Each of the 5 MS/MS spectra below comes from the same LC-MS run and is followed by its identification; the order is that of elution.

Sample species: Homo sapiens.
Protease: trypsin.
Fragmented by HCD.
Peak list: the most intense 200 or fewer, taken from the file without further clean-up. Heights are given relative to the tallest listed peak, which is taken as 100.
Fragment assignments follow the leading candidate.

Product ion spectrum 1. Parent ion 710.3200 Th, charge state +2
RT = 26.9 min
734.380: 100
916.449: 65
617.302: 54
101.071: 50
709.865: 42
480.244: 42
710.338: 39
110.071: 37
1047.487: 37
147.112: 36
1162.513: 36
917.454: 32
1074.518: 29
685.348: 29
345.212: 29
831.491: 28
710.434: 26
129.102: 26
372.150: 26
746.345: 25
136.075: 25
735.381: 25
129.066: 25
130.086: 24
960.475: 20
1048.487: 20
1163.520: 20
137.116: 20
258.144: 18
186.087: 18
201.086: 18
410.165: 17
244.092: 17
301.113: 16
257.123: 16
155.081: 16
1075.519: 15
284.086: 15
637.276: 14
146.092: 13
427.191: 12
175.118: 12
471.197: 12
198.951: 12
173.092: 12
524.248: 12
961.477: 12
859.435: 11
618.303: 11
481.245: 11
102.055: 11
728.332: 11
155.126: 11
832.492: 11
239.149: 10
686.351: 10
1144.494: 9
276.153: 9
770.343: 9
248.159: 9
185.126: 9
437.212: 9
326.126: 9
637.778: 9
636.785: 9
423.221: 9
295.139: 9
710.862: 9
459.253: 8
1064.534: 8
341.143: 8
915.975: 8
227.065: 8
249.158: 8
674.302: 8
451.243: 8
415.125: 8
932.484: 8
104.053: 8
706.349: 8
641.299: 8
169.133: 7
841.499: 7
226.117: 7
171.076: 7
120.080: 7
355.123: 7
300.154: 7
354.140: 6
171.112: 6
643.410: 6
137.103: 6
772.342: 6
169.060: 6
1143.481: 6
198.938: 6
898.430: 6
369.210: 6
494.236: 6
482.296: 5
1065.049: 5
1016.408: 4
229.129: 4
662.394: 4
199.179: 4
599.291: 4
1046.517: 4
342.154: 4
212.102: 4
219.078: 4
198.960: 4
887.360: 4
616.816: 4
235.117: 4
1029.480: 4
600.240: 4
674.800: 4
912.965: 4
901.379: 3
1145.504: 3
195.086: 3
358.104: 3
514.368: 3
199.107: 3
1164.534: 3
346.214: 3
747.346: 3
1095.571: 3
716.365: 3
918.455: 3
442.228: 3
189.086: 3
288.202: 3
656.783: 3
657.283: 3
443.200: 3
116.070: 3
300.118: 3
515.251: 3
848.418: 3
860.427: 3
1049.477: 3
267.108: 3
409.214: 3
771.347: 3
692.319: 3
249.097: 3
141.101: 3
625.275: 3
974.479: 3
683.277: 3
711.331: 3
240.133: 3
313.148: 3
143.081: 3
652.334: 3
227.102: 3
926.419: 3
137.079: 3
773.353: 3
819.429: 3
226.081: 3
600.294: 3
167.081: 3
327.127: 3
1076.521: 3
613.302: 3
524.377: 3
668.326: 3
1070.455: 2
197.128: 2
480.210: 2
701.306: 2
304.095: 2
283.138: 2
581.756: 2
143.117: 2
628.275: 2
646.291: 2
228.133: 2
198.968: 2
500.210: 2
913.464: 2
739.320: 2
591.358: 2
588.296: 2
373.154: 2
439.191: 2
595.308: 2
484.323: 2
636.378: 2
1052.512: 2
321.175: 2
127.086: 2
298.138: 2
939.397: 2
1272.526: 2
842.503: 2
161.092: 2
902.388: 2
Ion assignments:
- y1, 147.112
- y2, 276.153
- y3, 423.221
- y4, 480.244
- y5, 617.302
- y6, 746.345
- y7, 859.435
- y8, 916.449
- y9, 1047.487
- y9^2, 524.248
- y10, 1162.513
- y10^2, 581.756
- y12^2, 674.302
- b2, 129.066
- b3, 257.123
- b4, 372.150
- b9, 939.397
- b11, 1143.481
- b12, 1272.526
- y1-H2O, 129.102
- y1-NH3, 130.086
- y2-H2O, 258.144
- y5-H2O, 599.291
- y6-H2O, 728.332
- y8-H2O, 898.430
- y9-H2O, 1029.480
- y11-H2O^2, 636.785
- y11-NH3^2, 637.276
- b4-H2O, 354.140
- b4-NH3, 355.123
- a2, 101.071
- a3, 229.129
- p-NH3^2, 701.306
- int GL-CO, 143.117
- int GL, 171.112
- int GQ, 186.087
- int HG, 195.086
- int QD, 244.092
- int EH-H2O, 249.097
- int EH, 267.108
- int GLE, 300.154
- int GQD, 301.113
- int DMG, 304.095
- int HGF, 342.154
- int GLEH, 437.212
- int EHGF, 471.197
- imm(E), 102.055
- imm(M), 104.053
- imm(H), 110.071
- imm(F), 120.080
- b4+i, 373.154
- y4+i, 481.245
- y5-H2O+i, 600.294
- y5+i, 618.303
- y11-NH3^2+i, 637.778
- y12^2+i, 674.800
- y6+i, 747.346
- y8+i, 917.454
- y8+2i, 918.455
- y9+i, 1048.487
- b11+i, 1144.494
- b11+2i, 1145.504
- y10+i, 1163.520
Sequences that fit:
1) AGQDMGLEHGFEK via the M+1 peak - 90%
Organism: Homo sapiens

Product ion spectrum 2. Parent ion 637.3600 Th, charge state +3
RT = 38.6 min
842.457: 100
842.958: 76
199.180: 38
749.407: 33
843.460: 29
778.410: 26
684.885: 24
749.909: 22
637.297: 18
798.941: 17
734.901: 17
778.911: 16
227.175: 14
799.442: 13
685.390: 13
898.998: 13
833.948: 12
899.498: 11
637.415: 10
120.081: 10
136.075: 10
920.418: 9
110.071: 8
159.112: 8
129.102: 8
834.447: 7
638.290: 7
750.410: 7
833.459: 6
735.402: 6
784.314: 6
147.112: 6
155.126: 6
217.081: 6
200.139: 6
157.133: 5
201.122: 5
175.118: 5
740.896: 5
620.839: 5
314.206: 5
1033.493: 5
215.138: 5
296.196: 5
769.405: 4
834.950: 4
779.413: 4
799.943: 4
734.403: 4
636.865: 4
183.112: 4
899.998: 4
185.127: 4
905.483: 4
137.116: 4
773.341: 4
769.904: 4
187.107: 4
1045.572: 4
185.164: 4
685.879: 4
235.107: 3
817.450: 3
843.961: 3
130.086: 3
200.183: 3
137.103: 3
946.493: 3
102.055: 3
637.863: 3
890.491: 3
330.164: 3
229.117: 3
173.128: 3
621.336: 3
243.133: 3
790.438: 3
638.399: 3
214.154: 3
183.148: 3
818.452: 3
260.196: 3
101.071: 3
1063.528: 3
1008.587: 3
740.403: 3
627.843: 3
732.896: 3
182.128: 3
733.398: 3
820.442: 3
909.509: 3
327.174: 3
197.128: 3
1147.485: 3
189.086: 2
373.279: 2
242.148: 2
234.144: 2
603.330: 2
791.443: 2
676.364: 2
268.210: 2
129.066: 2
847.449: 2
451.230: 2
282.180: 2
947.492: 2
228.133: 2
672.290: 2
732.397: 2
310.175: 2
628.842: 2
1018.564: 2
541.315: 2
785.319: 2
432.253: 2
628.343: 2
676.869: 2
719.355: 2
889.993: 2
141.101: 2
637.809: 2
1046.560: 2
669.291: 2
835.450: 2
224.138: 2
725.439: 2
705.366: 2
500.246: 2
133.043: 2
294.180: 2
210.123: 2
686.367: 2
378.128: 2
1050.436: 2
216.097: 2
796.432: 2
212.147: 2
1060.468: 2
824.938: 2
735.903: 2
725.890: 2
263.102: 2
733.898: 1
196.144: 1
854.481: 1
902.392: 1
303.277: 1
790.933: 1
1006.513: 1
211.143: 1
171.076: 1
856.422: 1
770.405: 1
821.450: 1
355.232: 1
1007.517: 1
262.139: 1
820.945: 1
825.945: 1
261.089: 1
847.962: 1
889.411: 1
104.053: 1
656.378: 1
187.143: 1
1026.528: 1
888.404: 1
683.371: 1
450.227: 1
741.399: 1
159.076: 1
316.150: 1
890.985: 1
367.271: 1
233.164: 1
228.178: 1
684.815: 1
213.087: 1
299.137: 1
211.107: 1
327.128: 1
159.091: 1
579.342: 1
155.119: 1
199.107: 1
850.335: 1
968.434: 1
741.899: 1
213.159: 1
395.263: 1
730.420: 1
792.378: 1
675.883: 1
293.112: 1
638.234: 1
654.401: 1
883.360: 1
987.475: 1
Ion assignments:
- y1, 147.112
- y4, 541.315
- y5, 654.401
- y6, 725.439
- y7, 854.481
- y11^2, 656.378
- y12^2, 684.885
- y13^2, 749.407
- y14^2, 798.941
- y15^2, 842.457
- y16^2, 898.998
- b2, 227.175
- b3, 314.206
- b7, 686.367
- y1-H2O, 129.102
- y1-NH3, 130.086
- y12-H2O^2, 675.883
- y13-H2O^2, 740.403
- y13-NH3^2, 740.896
- y15-H2O^2, 833.459
- y15-NH3^2, 833.948
- y16-H2O^2, 889.993
- y16-NH3^2, 890.491
- b3-H2O, 296.196
- b4-H2O, 395.263
- b8-H2O, 769.405
- a2, 199.180
- int AL-CO, 157.133
- int SV-CO, 159.112
- int ST-H2O, 171.076
- int LS-CO, 173.128
- int LS-H2O, 183.112
- int AL, 185.127
- int SV, 187.107
- int TL-CO, 187.143
- int ST, 189.086
- int TL-H2O, 197.128
- int LS, 201.122
- int VE-H2O, 211.107
- int TL, 215.138
- int VE, 229.117
- int SVE, 316.150
- imm(E), 102.055
- imm(H), 110.071
- a2+i, 200.183
- b2+i, 228.178
- y12^2+i, 685.390
- y13-NH3^2+i, 741.399
- y13-NH3^2+2i, 741.899
- y13^2+i, 749.909
- y13^2+2i, 750.410
- b8-H2O+i, 770.405
- y14^2+i, 799.442
- y14^2+2i, 799.943
- y15-NH3^2+i, 834.447
- y15-NH3^2+2i, 834.950
- y15-NH3^2+3i, 835.450
- y15^2+i, 842.958
- y15^2+2i, 843.460
- y15^2+3i, 843.961
- y16-NH3^2+i, 890.985
- y16^2+i, 899.498
- y16^2+2i, 899.998
Sequences that fit:
1) LLSVEGSTLREALTHRK - 90%
Precursor mass error: -8.5 ppm | Organism: Homo sapiens

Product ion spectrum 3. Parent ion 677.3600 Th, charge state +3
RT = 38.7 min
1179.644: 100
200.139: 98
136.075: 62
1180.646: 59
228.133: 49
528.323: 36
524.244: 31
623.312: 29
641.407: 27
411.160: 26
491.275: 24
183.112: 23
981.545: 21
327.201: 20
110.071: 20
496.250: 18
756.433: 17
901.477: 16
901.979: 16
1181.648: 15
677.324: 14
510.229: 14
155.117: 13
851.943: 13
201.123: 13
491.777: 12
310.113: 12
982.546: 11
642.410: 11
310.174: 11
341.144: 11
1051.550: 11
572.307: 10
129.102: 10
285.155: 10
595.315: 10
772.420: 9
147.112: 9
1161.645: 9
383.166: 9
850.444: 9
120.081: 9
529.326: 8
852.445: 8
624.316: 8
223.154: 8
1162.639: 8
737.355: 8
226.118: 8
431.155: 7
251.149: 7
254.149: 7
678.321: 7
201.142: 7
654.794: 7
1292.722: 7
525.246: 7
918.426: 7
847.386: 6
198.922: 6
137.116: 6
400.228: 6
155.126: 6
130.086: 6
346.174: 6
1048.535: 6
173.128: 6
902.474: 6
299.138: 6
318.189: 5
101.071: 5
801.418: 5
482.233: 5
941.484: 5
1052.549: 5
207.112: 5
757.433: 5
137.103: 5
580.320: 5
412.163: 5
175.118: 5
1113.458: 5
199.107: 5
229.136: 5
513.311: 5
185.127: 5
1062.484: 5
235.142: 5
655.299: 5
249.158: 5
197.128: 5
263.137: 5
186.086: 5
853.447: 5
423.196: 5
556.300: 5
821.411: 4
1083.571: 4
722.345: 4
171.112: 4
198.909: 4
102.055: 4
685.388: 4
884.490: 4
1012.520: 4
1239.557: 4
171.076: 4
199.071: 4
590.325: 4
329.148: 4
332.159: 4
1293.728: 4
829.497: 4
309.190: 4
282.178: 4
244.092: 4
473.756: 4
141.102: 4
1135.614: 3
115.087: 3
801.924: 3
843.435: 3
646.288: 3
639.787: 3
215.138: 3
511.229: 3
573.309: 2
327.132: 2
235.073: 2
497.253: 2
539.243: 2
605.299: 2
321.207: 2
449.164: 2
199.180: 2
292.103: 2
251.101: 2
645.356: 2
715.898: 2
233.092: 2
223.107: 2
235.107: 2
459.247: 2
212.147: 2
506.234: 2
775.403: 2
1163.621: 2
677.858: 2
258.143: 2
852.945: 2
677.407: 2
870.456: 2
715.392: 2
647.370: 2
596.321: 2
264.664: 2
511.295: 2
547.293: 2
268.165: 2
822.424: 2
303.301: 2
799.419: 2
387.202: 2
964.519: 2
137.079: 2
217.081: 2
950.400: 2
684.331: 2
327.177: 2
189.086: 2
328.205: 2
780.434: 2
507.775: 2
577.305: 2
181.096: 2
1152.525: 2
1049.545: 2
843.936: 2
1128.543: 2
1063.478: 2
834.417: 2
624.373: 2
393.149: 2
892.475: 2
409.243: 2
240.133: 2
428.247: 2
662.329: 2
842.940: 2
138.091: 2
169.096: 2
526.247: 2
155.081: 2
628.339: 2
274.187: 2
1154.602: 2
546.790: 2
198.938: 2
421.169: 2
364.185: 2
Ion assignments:
- y1, 147.112
- y4, 528.323
- y4^2, 264.664
- y5, 641.407
- y5^2, 321.207
- y6, 756.433
- y7, 884.490
- y8, 981.545
- y8^2, 491.275
- y10, 1179.644
- y10^2, 590.325
- y11, 1292.722
- y12^2, 715.392
- y14^2, 801.418
- y15^2, 851.943
- y16^2, 901.477
- b2, 228.133
- b3, 327.201
- b4, 428.247
- b7, 737.355
- b8, 850.444
- b10, 1048.535
- y1-H2O, 129.102
- y1-NH3, 130.086
- y4-NH3, 511.295
- y8-NH3, 964.519
- y15-H2O^2, 842.940
- y15-NH3^2, 843.435
- y16-H2O^2, 892.475
- b3-H2O, 309.190
- b3-NH3, 310.174
- a2, 200.139
- int PT-CO, 171.112
- int VT-CO, 173.128
- int PT-H2O, 181.096
- int VT-H2O, 183.112
- int PT, 199.107
- int VT, 201.123
- int HI-CO, 223.154
- int PQ, 226.118
- int VTG-H2O, 240.133
- int QD, 244.092
- int HI, 251.149
- int VTG, 258.143
- int GDH, 310.113
- int PQD, 341.144
- int IPTP, 409.243
- int TGDH, 411.160
- int GDHI, 423.196
- int PTPQD, 539.243
- imm(Q), 101.071
- imm(H), 110.071
- a2+i, 201.142
- b2+i, 229.136
- b3+i, 328.205
- int TGDH+i, 412.163
- y8^2+i, 491.777
- y4+i, 529.326
- y5+i, 642.410
- y12^2+i, 715.898
- y6+i, 757.433
- y14^2+i, 801.924
- y15-NH3^2+i, 843.936
- y15^2+i, 852.445
- y15^2+2i, 852.945
- y15^2+3i, 853.447
- y16^2+i, 901.979
- y16^2+2i, 902.474
- y8+i, 982.546
- b10+i, 1049.545
- y10+i, 1180.646
- y10+2i, 1181.648
- y11+i, 1293.728
Sequences that fit:
1) NLVTGDHIPTPQDLPQRK via the M+1 peak - 90%
Organism: Homo sapiens

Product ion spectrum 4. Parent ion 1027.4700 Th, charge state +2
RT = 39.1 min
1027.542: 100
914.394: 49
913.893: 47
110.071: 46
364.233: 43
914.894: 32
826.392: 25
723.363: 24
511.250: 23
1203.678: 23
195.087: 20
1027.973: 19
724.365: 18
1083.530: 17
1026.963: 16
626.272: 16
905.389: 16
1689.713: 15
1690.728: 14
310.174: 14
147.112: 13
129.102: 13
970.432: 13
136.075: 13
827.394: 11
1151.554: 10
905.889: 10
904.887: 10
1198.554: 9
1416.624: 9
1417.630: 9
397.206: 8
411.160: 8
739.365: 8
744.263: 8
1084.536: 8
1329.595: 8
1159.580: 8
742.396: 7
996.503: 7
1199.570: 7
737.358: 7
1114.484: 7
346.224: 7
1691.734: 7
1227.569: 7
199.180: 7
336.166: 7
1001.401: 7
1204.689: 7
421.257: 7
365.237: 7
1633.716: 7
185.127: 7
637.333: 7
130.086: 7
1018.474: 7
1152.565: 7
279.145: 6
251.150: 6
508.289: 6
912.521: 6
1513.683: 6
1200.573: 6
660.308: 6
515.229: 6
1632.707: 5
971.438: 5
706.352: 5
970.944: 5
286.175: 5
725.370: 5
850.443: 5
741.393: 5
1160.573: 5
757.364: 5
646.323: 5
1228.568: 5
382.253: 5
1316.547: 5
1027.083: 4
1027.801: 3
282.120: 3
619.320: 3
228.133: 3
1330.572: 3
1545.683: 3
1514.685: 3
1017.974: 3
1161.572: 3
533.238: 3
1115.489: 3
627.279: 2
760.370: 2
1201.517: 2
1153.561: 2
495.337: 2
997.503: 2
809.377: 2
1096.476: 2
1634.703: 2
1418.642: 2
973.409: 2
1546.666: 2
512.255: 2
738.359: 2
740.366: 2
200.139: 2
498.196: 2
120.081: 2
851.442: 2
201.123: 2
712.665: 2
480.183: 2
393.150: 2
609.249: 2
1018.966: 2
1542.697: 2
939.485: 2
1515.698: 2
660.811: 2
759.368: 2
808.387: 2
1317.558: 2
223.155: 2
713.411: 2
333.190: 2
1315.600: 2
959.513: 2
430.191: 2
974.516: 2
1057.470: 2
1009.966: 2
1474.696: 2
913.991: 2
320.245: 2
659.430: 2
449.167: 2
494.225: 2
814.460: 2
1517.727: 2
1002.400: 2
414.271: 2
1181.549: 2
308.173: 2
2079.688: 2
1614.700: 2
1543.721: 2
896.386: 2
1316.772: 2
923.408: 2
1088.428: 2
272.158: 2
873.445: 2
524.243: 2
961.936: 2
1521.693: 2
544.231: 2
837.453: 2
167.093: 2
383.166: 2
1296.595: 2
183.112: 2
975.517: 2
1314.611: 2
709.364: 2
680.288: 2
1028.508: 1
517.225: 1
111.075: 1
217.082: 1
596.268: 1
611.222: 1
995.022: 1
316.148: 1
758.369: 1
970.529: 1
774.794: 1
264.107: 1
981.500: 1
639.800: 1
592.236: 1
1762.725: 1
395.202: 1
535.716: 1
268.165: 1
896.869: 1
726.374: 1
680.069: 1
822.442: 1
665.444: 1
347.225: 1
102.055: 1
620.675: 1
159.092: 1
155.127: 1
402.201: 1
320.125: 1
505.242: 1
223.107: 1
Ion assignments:
- y1, 147.112
- y2, 310.174
- y3, 397.206
- y4, 511.250
- y5, 626.272
- y6, 739.365
- y7, 826.392
- y8, 939.485
- y9, 996.503
- y10, 1083.530
- y11, 1198.554
- y12, 1329.595
- y13, 1416.624
- y14, 1545.683
- y15, 1632.707
- y16, 1689.713
- y17^2, 913.893
- b3, 364.233
- b4, 421.257
- b5, 508.289
- b6, 637.333
- b9, 970.432
- b10, 1057.470
- b11, 1114.484
- b12, 1227.569
- b13, 1314.611
- b15, 1542.697
- y1-H2O, 129.102
- y1-NH3, 130.086
- y4-NH3, 494.225
- y5-NH3, 609.249
- y7-H2O, 808.387
- y7-NH3, 809.377
- y11-NH3, 1181.549
- y15-H2O, 1614.700
- y17-H2O^2, 904.887
- y17-NH3^2, 905.389
- y18-NH3^2, 961.936
- b3-H2O, 346.224
- b6-H2O, 619.320
- b7-H2O, 706.352
- b11-H2O, 1096.476
- b13-H2O, 1296.595
- a2, 199.180
- a12, 1199.570
- p-H2O^2, 1017.974
- p-NH3^2, 1018.474
- int HG-CO, 167.093
- int IS-H2O, 183.112
- int HG, 195.087
- int IS, 201.123
- int SE, 217.082
- int IH-CO, 223.155
- int IH, 251.150
- int HGS-H2O, 264.107
- int HGS, 282.120
- int IHG, 308.173
- int SLD, 316.148
- int IHGS, 395.202
- int HGSE, 411.160
- int SLDN, 430.191
- imm(E), 102.055
- imm(H), 110.071
- imm(Y), 136.075
- imm(H)+i, 111.075
- b3-H2O+i, 347.225
- b3+i, 365.237
- y4+i, 512.255
- y5+i, 627.279
- y6+i, 740.366
- y7+i, 827.394
- y17-NH3^2+i, 905.889
- y17^2+i, 914.394
- y17^2+2i, 914.894
- b9+i, 971.438
- y9+i, 997.503
- y10+i, 1084.536
- b11+i, 1115.489
- a12+i, 1200.573
- b12+i, 1228.568
- y13+i, 1417.630
- y13+2i, 1418.642
- y15+i, 1633.716
- y16+i, 1690.728
- y16+2i, 1691.734
Sequences that fit:
1) IIHGSESMDSGISLDNSYK via the M+1 peak - 90%
Organism: Homo sapiens

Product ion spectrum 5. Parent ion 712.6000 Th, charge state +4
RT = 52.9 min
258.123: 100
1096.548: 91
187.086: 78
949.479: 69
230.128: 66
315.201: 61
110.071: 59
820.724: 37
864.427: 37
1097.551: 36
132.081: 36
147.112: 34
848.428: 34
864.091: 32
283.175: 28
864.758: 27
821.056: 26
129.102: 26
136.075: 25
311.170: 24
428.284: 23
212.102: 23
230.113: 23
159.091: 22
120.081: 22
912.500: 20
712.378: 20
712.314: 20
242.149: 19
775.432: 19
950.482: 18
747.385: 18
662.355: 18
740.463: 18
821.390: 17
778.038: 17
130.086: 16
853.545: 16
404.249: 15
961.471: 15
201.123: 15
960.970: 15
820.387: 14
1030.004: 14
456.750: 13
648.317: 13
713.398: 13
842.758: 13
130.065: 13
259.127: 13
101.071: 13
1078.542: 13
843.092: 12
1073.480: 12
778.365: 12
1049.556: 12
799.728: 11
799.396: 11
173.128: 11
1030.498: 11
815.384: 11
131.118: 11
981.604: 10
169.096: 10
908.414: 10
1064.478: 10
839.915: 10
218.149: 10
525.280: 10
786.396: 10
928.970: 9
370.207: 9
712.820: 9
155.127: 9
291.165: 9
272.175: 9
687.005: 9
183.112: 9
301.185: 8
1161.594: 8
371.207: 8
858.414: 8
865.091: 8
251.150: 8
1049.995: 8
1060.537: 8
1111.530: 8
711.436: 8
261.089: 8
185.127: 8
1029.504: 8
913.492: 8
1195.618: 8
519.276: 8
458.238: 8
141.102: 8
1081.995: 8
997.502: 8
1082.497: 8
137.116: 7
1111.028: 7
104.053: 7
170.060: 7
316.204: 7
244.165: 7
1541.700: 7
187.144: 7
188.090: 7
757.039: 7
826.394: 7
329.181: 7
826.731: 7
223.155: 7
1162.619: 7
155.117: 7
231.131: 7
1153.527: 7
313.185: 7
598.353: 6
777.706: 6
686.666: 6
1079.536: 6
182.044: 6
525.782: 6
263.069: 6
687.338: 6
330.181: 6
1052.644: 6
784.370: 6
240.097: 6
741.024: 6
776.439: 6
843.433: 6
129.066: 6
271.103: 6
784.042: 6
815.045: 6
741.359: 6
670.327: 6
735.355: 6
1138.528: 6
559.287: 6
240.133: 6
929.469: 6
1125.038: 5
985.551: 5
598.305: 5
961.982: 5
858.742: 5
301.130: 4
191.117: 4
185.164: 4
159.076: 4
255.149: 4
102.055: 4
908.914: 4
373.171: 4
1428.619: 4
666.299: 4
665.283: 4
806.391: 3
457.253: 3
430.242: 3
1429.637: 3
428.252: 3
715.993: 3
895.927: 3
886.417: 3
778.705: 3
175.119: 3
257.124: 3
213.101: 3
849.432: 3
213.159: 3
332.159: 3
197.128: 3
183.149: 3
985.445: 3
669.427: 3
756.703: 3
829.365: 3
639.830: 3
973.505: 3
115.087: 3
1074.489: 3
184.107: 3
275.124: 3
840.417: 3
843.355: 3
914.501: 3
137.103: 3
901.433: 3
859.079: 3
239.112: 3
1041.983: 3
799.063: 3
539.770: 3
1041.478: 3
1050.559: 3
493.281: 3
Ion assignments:
- y1, 147.112
- y2, 218.149
- y3, 315.201
- y4, 428.284
- y6, 662.355
- y7, 775.432
- y8, 912.500
- y8^2, 456.750
- y9, 1049.556
- y9^2, 525.280
- y10, 1162.619
- y14^2, 839.915
- y16^2, 960.970
- y17^2, 1029.504
- y17^3, 686.666
- y18^2, 1111.028
- y18^3, 741.024
- y20^3, 826.394
- y21^3, 864.091
- y21^4, 648.317
- b2, 258.123
- b8, 1041.478
- b10^2, 665.283
- y1-H2O, 129.102
- y1-NH3, 130.086
- y2-NH3, 201.123
- y6-CH4SO, 598.353
- y7-CH4SO, 711.436
- y9-CH4SO, 985.551
- y9-CH4SO^2, 493.281
- y16-CH4SO^2, 928.970
- y17-CH4SO^2, 997.502
- a2, 230.128
- int LQQ, 370.207
- imm(Q), 101.071
- imm(E), 102.055
- imm(M), 104.053
- imm(H), 110.071
- imm(Y), 136.075
- imm(W), 159.091
- a2+i, 231.131
- b2+i, 259.127
- y3+i, 316.204
- y8^2+i, 457.253
- y9^2+i, 525.782
- y17^3+i, 687.005
- y17^3+2i, 687.338
- y18^3+i, 741.359
- y7+i, 776.439
- y20^3+i, 826.731
- y14^2+i, 840.417
- y21^3+i, 864.427
- y21^3+2i, 864.758
- y21^3+3i, 865.091
- y16-CH4SO^2+i, 929.469
- y16^2+i, 961.471
- y17^2+i, 1030.004
- y17^2+2i, 1030.498
- y9+i, 1050.559
- y18^2+i, 1111.530
Sequences that fit:
1) AWLQQYHNQC(cam)QEVLHHISM(ox)IPAK - 99%
Precursor mass error: -1.3 ppm | Organism: Homo sapiens